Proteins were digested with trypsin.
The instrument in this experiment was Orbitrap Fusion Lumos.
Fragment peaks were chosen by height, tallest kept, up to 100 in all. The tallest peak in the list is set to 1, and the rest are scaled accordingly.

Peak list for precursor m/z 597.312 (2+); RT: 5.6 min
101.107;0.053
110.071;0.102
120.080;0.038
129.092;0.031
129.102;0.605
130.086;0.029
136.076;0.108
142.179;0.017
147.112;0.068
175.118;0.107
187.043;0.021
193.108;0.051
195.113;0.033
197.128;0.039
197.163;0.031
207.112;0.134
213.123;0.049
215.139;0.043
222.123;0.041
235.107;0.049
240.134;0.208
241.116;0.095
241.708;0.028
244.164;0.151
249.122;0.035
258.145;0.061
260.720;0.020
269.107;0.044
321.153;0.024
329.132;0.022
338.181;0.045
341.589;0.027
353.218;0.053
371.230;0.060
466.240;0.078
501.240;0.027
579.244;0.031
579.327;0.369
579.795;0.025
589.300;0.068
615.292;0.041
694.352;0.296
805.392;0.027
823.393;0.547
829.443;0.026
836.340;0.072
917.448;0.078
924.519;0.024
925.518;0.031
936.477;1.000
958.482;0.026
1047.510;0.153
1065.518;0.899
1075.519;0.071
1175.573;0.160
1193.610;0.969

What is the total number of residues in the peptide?
Peptide length = 9 residues.

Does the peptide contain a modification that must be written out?
No, none to report.

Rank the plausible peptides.
  KEIEDLQYR (prob. 99%)

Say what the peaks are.
936.48 (y(7)) | 1193.61 (precursor) | 1065.52 (y(8)) | 823.39 (y(6)) | 579.33 (y(4)) | 694.35 (y(5)) | 240.13 (b(2)-H2O) | 1047.51 (y(8)-H2O) | 136.08 (imm(Y)) | 175.12 (y(1)) | 241.12 (b(2)-NH3) | 466.24 (y(3)) | 258.15 (b(2)) | 371.23 (b(3)) | 353.22 (b(3)-H2O) | 101.11 (a(1)) | 338.18 (y(2)) | 615.29 (b(5)) | 321.15 (y(2)-NH3)

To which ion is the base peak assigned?
The peak at m/z 936.477 belongs to y(7), i.e. the last 7 residues (IEDLQYR), charge 1+.

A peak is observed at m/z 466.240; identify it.
The signal at m/z 466.240 corresponds to y(3), namely the last 3 residues (QYR), charge 1+.